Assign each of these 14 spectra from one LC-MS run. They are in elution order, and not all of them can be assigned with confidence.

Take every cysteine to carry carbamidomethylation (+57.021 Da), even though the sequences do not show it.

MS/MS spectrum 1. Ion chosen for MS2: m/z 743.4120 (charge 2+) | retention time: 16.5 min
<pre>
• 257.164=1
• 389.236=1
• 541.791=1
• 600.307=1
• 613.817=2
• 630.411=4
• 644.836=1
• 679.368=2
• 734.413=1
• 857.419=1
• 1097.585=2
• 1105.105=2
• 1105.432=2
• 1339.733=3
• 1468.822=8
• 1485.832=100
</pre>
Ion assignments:
- y3 +ELK, 389.236
- y5 +KL, 630.411
- y11(2+), 679.368
- b2 +KQ, 257.164
- b9, 1097.585
- b10(2+) +E, 613.817
- b11 +L, 1339.733
- precursor-H2O(2+), 734.413
Peptide call: KQIQENDKLELK
Posterior probability: 90%
Mods: none; Elemental formula: C64H112N18O22; Share of listed intensity explained: 12%

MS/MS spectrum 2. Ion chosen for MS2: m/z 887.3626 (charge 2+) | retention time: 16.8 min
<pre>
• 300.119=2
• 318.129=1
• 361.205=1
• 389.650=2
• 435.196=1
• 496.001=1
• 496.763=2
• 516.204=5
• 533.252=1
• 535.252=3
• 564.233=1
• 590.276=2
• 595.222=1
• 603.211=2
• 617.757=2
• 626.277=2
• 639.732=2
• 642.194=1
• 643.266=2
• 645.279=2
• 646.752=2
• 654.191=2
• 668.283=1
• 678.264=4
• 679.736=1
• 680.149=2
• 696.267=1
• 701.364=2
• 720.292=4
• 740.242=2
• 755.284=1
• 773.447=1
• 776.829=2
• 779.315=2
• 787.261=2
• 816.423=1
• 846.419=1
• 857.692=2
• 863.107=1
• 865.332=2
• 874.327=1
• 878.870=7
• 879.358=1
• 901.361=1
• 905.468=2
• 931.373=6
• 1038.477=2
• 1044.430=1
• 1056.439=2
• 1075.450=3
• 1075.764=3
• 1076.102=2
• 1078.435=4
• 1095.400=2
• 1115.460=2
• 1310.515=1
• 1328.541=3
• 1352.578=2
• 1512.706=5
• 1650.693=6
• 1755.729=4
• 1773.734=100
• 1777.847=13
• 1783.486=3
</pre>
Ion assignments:
- y5, 643.266
- y9, 931.373
- y10 +F, 1078.435
- y12 +SY, 1328.541
- y14(2+) +TQ, 779.315
- b3 +TDT, 318.129
- b10, 1044.430
- y12-H2O, 1310.515
- y13-NH3(2+), 720.292
- b3-H2O, 300.119
- b6-H2O, 678.264
Peptide call: TDTQSYFGSGSDHDEK
Posterior probability: 90%
Mods: none; Elemental formula: C73H104N20O32; Share of listed intensity explained: 12%

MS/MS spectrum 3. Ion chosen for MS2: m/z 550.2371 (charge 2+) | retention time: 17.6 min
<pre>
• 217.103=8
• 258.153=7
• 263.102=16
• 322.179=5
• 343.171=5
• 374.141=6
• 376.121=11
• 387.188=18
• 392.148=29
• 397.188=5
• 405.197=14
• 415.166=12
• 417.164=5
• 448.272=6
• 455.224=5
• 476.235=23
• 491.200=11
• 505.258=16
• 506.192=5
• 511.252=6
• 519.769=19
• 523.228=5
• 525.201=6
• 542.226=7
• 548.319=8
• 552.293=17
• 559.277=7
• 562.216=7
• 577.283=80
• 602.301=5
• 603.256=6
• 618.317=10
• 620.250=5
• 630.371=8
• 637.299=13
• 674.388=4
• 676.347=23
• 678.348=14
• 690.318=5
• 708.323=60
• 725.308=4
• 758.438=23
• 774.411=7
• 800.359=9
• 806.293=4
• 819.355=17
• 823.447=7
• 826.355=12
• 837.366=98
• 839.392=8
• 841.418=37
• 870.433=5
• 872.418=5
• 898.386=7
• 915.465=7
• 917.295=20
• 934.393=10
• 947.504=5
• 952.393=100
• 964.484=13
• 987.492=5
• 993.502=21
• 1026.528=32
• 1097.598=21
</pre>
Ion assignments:
- y3 +EEK, 405.197
- y4 +A, 476.235
- y5 +T, 577.283
- y6 +M, 708.323
- y7 +E, 837.366
- y8 +D, 952.393
- b2 +FD, 263.102
- b3 +E, 392.148
- y3-H2O, 387.188
- y5-H2O, 559.277
- y6-H2O, 690.318
- y7-H2O, 819.355
Peptide call: FDEMTAEEK
Posterior probability: 99%
Mods: none; Elemental formula: C46H70N10O19S; Share of listed intensity explained: 47%

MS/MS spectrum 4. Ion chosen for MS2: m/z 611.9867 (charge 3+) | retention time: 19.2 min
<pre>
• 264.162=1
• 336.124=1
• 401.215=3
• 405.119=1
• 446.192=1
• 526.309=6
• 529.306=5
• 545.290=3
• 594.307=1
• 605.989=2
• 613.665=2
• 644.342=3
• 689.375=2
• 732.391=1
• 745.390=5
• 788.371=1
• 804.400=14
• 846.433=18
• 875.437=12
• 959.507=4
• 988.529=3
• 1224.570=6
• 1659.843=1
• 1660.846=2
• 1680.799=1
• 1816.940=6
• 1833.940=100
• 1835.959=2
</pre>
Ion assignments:
- b6, 689.375
- b7 +D, 804.400
- b14, 1659.843
- y14-NH3, 1660.846
- precursor-H2O(3+), 605.989
- precursor, 1833.940
Peptide call: RFASINDLQIKEEDR
Posterior probability: 60%

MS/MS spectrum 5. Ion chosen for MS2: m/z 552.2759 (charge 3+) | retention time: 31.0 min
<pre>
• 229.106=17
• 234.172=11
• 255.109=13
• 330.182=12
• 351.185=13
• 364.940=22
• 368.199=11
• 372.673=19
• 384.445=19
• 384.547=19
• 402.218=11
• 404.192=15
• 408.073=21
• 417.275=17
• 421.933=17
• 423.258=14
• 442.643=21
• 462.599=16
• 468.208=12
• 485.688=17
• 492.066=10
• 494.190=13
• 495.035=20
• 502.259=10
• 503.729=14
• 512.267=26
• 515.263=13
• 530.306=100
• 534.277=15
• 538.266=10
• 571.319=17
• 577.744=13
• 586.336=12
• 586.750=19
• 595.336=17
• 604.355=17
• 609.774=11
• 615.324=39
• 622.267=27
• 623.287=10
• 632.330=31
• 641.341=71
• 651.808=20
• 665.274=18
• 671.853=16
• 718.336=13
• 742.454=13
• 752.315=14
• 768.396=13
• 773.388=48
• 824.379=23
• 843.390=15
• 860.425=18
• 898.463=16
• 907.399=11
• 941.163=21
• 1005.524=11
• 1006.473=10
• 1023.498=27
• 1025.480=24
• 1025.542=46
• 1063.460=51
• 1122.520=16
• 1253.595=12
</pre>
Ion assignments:
- y4, 530.306
- y6 +DQ, 773.388
- y7 +S, 860.425
- y8 +Y, 1023.498
- b6, 632.330
- b11, 1253.595
- y5-NH3, 641.341
- y7-NH3, 843.390
- y8-NH3, 1006.473
- y8-NH3(2+), 503.729
- b5-H2O, 515.263
- b6-NH3, 615.324
- internal-YSDQ, 494.190
Peptide call: FLGNTVYSDQQLNR
Posterior probability: 90%
Mods: none; Elemental formula: C72H111N21O24; Share of listed intensity explained: 32%

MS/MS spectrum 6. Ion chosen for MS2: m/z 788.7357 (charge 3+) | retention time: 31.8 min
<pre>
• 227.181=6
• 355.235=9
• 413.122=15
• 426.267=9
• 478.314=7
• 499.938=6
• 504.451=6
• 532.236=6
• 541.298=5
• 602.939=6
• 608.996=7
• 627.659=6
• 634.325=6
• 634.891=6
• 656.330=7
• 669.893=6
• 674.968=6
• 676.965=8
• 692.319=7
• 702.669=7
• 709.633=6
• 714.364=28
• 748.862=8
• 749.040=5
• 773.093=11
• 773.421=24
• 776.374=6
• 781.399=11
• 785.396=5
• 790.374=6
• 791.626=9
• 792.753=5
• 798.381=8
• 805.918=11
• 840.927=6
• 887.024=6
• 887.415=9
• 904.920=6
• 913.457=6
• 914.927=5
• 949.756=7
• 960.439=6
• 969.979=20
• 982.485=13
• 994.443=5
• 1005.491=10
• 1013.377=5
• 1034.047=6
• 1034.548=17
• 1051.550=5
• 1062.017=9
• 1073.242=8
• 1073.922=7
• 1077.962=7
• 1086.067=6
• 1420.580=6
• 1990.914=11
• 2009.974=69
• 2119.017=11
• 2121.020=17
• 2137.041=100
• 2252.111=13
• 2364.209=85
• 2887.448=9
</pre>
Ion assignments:
- y9, 982.485
- y14(2+), 748.862
- y18(2+), 969.979
- y19 +A, 2009.974
- y19(2+), 1005.491
- b3 +LLQ, 355.235
- b4 +A, 426.267
- b5 +D, 541.298
- b6 +D, 656.330
- y20-NH3, 2121.020
- precursor, 2364.209
Peptide call: LLQADDVITNNGKTVNGVDYSK
Posterior probability: 90%
Mods: none; Elemental formula: C101H166N28O37; Share of listed intensity explained: 33%

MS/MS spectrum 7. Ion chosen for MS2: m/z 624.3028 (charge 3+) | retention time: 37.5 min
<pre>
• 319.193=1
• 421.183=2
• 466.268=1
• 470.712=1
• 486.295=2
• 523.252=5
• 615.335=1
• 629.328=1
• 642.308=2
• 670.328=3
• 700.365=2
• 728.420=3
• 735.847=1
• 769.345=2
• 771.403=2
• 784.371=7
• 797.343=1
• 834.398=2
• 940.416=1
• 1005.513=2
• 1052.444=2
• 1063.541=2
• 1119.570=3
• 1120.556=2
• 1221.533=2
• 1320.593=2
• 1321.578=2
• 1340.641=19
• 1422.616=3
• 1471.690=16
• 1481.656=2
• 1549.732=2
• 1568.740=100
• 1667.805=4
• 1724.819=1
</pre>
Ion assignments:
- y3 +ATK, 319.193
- y4 +F, 466.268
- y5 +Y, 629.328
- y6 +A, 700.365
- y7 +A, 771.403
- y9 +PH, 1005.513
- y11 +GG, 1119.570
- y13(2+) +GY, 670.328
- y14(2+) +M, 735.847
- y15(2+) +P, 784.371
- b17, 1724.819
- y10-NH3(2+), 523.252
- y15-H2O, 1549.732
Peptide call: FGVPMGYGGPHAAYFATK
Posterior probability: 99%
Mods: none; Elemental formula: C89H123N21O22S; Share of listed intensity explained: 16%

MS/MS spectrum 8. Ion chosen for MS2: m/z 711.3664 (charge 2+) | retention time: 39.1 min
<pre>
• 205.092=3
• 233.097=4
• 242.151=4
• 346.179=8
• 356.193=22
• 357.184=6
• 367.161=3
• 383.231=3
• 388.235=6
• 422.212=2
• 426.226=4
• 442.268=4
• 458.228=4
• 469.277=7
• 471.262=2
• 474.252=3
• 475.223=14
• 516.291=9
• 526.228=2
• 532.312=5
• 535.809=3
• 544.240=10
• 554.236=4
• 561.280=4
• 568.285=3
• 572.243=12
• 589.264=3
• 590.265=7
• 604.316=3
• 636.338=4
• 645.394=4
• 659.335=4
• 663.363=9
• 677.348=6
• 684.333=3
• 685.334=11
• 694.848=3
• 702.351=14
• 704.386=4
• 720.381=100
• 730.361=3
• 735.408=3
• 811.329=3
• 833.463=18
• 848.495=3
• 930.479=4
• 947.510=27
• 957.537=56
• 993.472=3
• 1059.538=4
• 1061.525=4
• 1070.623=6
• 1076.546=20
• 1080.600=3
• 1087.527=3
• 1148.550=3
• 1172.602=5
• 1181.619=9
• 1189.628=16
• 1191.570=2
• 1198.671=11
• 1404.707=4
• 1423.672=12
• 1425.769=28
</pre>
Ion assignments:
- y3 +NVR, 388.235
- y4 +Q, 516.291
- y5 +F, 663.363
- y6 +G, 720.381
- y7 +I, 833.463
- y8 +N, 947.510
- y8(2+), 474.252
- y9 +E, 1076.546
- y10 +L, 1189.628
- b2 +TM, 233.097
- b3 +L, 346.179
- b4 +E, 475.223
- b5 +N, 589.264
- b6 +I, 702.351
- b10, 1148.550
- y8-NH3, 930.479
- y9-NH3, 1059.538
- y10-NH3, 1172.602
- b5-NH3, 572.243
- b6-H2O, 684.333
- b6-NH3, 685.334
Peptide call: TMLENIGFQNVR
Posterior probability: 99%
Mods: none; Elemental formula: C61H100N18O19S; Share of listed intensity explained: 51%

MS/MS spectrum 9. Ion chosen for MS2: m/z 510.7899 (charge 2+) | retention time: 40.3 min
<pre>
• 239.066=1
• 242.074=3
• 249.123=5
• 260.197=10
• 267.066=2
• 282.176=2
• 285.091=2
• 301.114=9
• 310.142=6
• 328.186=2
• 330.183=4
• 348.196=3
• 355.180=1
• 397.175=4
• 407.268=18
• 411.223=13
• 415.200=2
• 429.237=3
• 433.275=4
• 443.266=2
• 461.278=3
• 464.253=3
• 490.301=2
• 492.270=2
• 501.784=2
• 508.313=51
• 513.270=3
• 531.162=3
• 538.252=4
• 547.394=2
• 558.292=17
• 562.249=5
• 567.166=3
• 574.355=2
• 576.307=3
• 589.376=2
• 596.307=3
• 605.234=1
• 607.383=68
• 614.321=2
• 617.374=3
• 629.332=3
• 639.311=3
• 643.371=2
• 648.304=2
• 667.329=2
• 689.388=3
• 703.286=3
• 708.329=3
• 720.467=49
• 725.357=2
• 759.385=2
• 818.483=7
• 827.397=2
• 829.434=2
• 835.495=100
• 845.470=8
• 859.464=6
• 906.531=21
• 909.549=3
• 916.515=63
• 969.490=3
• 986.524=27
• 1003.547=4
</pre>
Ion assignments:
- y2 +LK, 260.197
- y3 +F, 407.268
- y4 +T, 508.313
- y5 +V, 607.383
- y6 +I, 720.467
- y7 +D, 835.495
- y8 +A, 906.531
- b3 +NAD, 301.114
- b5 +IV, 513.270
- b6 +T, 614.321
- y4-H2O, 490.301
- y5-H2O, 589.376
- b4-NH3, 397.175
- b6-H2O, 596.307
- precursor-H2O(2+), 501.784
- internal-TF, 249.123
- internal-DIV, 328.186
- internal-DIVT, 429.237
- internal-IVTF, 461.278
Peptide call: NADIVTFLK
Posterior probability: 99%
Mods: none; Elemental formula: C47H77N11O14; Share of listed intensity explained: 60%

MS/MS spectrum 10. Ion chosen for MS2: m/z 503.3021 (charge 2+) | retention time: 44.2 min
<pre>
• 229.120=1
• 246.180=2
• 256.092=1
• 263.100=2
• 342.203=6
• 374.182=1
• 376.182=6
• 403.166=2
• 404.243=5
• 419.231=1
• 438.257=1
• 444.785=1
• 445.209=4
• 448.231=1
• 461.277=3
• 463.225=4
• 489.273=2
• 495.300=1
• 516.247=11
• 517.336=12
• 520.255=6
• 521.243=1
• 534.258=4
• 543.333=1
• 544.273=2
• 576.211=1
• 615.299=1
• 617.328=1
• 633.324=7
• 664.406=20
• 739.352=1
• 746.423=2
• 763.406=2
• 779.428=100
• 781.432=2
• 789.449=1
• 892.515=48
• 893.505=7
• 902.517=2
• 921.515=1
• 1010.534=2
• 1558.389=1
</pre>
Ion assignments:
- y2 +VK, 246.180
- y4 +SA, 404.243
- y5 +I, 517.336
- y6 +F, 664.406
- y7 +D, 779.428
- y8 +L, 892.515
- b3 +ILD, 342.203
- b4 +F, 489.273
- a4, 461.277
- internal-LD, 229.120
- internal-FISA, 419.231
Peptide call: ILDFISAVK
Posterior probability: 99%
Mods: none; Elemental formula: C48H80N10O13; Share of listed intensity explained: 71%

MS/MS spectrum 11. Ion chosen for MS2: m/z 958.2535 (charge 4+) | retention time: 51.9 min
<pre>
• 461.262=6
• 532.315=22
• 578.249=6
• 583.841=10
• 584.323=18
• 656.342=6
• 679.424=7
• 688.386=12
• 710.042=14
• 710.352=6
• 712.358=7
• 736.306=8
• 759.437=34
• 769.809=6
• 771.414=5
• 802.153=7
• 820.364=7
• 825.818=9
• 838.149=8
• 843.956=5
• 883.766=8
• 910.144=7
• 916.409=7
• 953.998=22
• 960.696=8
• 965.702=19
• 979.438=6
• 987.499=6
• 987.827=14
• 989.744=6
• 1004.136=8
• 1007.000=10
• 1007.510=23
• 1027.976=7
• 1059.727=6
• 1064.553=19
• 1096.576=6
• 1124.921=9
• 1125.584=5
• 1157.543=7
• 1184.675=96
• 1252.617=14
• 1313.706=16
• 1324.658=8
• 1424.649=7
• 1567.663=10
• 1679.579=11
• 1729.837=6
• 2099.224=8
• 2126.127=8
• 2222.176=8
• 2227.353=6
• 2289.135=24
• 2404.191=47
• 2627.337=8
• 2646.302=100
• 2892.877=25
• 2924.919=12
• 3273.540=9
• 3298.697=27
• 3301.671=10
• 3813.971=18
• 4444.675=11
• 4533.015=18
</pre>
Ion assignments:
- y5, 532.315
- y7 +GV, 688.386
- y8 +A, 759.437
- y12, 1184.675
- y13 +E, 1313.706
- y15(2+) +DL, 771.414
- b19(2+), 1007.000
- b20 +L, 2126.127
- b21 +Y, 2289.135
- b22 +D, 2404.191
- b24 +LE, 2646.302
- b31, 3298.697
- y12-H2O(2+), 583.841
- y12-NH3(2+), 584.323
- precursor-NH3(4+), 953.998
- b19(2+) 13C, 1007.510
Peptide call: RVDLIETGLIDSDKDGVADLYDLEPNTIAGVAVNTK
Posterior probability: 90%
Mods: none; Elemental formula: C166H273N43O60; Share of listed intensity explained: 52%

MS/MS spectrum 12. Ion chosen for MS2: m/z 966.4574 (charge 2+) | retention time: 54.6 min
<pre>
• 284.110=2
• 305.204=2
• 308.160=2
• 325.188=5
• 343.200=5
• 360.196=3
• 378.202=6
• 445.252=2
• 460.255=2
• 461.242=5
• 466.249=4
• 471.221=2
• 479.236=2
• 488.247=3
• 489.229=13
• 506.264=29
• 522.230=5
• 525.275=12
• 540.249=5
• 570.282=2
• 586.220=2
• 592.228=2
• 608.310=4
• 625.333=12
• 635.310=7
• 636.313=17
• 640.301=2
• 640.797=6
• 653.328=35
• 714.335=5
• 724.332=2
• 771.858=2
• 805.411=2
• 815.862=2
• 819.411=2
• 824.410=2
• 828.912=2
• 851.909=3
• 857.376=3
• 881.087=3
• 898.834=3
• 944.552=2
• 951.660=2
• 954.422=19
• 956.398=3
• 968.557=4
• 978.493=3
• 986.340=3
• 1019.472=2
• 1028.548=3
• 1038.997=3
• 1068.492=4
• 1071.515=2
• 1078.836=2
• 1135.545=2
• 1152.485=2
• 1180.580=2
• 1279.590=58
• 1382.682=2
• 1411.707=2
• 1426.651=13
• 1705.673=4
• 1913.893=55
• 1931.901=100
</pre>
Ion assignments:
- y7, 857.376
- y8 +P, 954.422
- y11 +PDL, 1279.590
- y11(2+), 640.301
- y12 +F, 1426.651
- y14(2+) +IY, 851.909
- b3 +QTI, 343.200
- b4 +Y, 506.264
- b5 +F, 653.328
- b8 +PDL, 978.493
- y6-H2O, 724.332
- b3-H2O, 325.188
- b4-H2O, 488.247
- b4-NH3, 489.229
- b5-H2O, 635.310
- b5-NH3, 636.313
- a5, 625.333
- internal-TIY-H2O, 360.196
- internal-TIY, 378.202
- internal-TIYF, 525.275
Peptide call: QTIYFPDLPDEFDGFK
Posterior probability: 90%
Mods: none; Elemental formula: C92H126N18O28; Share of listed intensity explained: 47%

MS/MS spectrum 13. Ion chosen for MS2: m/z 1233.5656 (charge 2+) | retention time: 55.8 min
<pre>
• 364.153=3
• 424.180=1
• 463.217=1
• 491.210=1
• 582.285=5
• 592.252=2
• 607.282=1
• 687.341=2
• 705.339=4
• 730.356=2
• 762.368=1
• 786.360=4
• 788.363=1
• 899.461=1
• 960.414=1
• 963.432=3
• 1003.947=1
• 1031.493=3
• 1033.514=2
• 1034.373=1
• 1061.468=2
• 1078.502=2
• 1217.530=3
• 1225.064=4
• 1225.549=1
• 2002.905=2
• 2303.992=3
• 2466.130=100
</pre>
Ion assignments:
- y5, 582.285
- y8 +LGF, 899.461
- b3 +TDF, 364.153
- b4 +V, 463.217
- b5 +E, 592.252
- b6 +L, 705.339
- b7 +G, 762.368
- b9 +NS, 963.432
- b6-H2O, 687.341
- precursor-NH3(2+), 1225.064
- precursor, 2466.130
Peptide call: TDFVELGNSNPDFMLGFSNSFK
Posterior probability: 90%
Mods: none; Elemental formula: C111H160N26O36S; Share of listed intensity explained: 79%

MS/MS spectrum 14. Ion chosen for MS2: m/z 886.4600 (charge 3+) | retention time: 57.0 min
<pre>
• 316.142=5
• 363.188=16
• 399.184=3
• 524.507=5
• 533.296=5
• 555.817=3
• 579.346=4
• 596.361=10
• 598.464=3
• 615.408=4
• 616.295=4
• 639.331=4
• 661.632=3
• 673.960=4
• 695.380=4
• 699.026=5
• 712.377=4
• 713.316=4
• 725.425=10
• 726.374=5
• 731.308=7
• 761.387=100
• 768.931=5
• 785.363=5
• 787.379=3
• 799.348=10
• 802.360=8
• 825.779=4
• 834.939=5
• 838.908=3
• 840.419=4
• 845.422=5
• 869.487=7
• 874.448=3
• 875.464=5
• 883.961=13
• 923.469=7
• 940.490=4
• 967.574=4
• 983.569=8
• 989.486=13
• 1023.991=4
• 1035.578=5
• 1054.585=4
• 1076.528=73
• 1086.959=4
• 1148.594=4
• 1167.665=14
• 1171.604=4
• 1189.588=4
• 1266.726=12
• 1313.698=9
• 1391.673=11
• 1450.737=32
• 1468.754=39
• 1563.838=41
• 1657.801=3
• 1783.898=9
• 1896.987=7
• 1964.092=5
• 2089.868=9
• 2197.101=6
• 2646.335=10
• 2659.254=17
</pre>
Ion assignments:
- y3 +SEK, 363.188
- y5 +AV, 533.296
- y7 +PM, 761.387
- y9 +DI, 989.486
- y10 +S, 1076.528
- y13 +DSI, 1391.673
- y19(2+), 923.469
- b7, 725.425
- b9 +SG, 869.487
- b14, 1266.726
- b16 +DS, 1468.754
- b19 +ISD, 1783.898
- b20 +I, 1896.987
- y11-H2O, 1171.604
- y17-H2O, 1657.801
- b6-NH3, 579.346
- b11-H2O, 1035.578
- b16-H2O, 1450.737
- b17-H2O, 1563.838
Peptide call: IALGQIESGIAGGVDSISDIPMAVSEK
Posterior probability: 90%
Mods: none; Elemental formula: C114H193N29O41S; Share of listed intensity explained: 61%

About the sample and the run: In terms of species, the sample is from Flavobacterium johnsoniae. The protease here was trypsin. What were the spectra measured on? timsTOF Pro.